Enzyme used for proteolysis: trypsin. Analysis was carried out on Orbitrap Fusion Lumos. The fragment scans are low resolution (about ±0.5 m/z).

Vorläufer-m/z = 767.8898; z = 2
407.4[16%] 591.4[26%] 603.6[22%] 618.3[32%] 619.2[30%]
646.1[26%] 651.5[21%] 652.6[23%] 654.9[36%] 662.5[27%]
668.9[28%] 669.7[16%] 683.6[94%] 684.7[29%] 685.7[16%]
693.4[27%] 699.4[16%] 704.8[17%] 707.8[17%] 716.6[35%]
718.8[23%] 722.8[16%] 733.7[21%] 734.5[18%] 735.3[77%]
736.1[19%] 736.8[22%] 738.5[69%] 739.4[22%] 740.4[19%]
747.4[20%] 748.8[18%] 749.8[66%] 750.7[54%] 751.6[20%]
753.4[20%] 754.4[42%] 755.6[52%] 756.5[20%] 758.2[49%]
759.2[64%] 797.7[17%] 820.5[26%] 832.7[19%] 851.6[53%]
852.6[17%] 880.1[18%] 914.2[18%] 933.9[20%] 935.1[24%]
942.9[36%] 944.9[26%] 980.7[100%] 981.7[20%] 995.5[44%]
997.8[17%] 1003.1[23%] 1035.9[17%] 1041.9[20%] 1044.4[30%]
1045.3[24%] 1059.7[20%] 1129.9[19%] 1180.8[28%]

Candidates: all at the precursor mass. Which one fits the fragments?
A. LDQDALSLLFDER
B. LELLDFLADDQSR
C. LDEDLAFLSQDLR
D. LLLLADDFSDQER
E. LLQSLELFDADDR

E - LLQSLELFDADDR. Ion types: b and y; matched: 0 for A, 0 for B, 1 for C, 2 for D and 10 for E.

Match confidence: firm
Fragment ions:
591.4	y5
738.5	y6
851.6	y7
980.7	y8
1180.8	y10
654.9	y11²⁺
797.7	b7
944.9	b8
1059.7	b9
759.2	precursor-H2O²⁺
739.4	y6 13C
852.6	y7 13C
981.7	y8 13C